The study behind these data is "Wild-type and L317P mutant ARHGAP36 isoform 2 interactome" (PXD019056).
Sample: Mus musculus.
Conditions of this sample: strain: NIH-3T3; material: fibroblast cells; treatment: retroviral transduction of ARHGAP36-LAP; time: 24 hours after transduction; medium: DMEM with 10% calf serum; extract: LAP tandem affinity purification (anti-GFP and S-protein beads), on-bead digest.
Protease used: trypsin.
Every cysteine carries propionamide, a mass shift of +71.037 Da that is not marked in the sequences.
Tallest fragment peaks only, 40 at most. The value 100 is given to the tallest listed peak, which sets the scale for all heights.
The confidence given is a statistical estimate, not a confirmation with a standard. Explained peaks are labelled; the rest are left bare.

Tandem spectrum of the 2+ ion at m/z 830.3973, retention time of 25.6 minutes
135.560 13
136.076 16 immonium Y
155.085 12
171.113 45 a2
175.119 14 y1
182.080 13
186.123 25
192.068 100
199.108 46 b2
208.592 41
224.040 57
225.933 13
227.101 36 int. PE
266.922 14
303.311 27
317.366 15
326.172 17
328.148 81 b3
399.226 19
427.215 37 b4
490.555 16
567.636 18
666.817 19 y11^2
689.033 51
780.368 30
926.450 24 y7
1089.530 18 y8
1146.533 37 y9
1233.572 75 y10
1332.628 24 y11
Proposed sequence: TPEVSGYTYEKTER
Confidence in the match: 0.99
Monoisotopic mass: 1658.7788 Da | Precursor mass error: +0.8 ppm | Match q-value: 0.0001 | Protein match: Microtubule-associated protein 1B (Map1b, P14873) | Observed mass: 1658.780 Da | Stretches of unproven order: T1-P2, T8-E13